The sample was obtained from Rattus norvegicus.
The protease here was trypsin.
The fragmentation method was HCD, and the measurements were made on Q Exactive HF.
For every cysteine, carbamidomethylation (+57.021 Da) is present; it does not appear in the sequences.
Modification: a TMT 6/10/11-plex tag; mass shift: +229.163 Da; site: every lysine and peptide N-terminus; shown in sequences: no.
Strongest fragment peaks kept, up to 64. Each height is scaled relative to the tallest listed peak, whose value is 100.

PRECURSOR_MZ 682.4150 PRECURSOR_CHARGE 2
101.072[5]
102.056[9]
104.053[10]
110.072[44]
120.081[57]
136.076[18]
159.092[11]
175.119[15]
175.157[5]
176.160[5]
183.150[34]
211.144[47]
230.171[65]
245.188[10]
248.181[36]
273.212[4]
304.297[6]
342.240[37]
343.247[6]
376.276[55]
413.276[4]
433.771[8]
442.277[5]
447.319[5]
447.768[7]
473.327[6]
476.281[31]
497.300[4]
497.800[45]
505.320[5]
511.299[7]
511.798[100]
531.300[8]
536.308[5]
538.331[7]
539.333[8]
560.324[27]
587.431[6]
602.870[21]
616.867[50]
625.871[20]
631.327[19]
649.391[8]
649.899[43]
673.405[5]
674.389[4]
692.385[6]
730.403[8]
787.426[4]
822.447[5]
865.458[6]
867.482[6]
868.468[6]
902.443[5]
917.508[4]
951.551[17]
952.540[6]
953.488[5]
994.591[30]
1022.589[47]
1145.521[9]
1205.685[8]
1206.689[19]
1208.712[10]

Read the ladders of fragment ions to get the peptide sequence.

Precursor m/z = 682.4150, charge = 2+, neutral mass = 1362.815 Da.

y series, reading in from the C-terminus, initial value water plus a proton (19.018):
y2 245.188: +226.170 = maybe L/I + L/I
y3 342.240: +97.052 = P
y4 413.276: +71.036 = A
Between the last y ion and the whole peptide (MH+): 950.55 = an unassigned stretch

Take a proton (1.007) as the start and read the b series from the N-terminus:
b1 587.431: +586.424 = K(+229.16) with the terminal +229.16
b? 951.551: +364.120 = an unassigned stretch
b? 1022.589: +71.038 = A
Remainder from the last b ion to MH+ minus water: 323.22 = an unassigned stretch

Together the steps give K(364.120 Da)AP(226.170 Da), with each open stretch written as its mass.

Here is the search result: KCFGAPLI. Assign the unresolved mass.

364.120 = C[Carbamidomethyl]FG (calculated 364.121)
226.170 = LI (calculated 226.168)
Total: 1362.810 Da calculated, 1362.815 Da from the precursor.

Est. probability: 0.95
Assigned peaks: b5++ 511.798, whole tag 230.171, immonium F 120.081, b7++ 616.867, b5 1022.589, y3 342.240, b4++ 476.281, a5 994.591, b6++ 560.324, b4 951.551, y2 245.188, b1 587.431, p-H2O++ 673.405, y4 413.276